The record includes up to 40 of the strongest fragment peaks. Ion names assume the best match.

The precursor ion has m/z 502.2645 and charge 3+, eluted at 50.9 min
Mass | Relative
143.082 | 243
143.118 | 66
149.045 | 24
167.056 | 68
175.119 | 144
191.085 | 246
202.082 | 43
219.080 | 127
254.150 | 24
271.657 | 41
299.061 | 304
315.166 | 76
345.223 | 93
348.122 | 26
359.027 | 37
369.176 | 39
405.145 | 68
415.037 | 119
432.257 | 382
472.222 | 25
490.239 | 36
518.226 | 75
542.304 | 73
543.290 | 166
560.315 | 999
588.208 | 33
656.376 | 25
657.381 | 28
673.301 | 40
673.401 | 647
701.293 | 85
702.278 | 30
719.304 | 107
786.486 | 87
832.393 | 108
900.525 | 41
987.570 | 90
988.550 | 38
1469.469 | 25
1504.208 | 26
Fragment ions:
mz,ion
175.12,y1
191.09,a2
202.08,internal SN
219.08,b2
271.66,y5-H2O 2+
315.17,internal ISN
345.22,y3
348.12,b3
405.15,b4
432.26,y4
518.23,b5
542.30,y5-H2O
543.29,y5-NH3
560.32,y5
656.38,y6-NH3
673.40,y6
701.29,b7-H2O
702.28,b7-NH3
719.30,b7
786.49,y7
832.39,b8
900.53,y8
987.57,y9
Candidate peptides:
- SMEGISNILQSGIR, probability 99%
Modified residues: none; Chemical formula: C62H109N19O22S; Calculated mass: 1503.7715 Da; Precursor error: +0.1 ppm; Source protein: Fasciculation and elongation protein zeta-1 (FEZ1, Q99689); Organism: Homo sapiens; Neutral mass: 1503.772 Da

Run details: The sample is from Homo sapiens. Frag. method: HCD.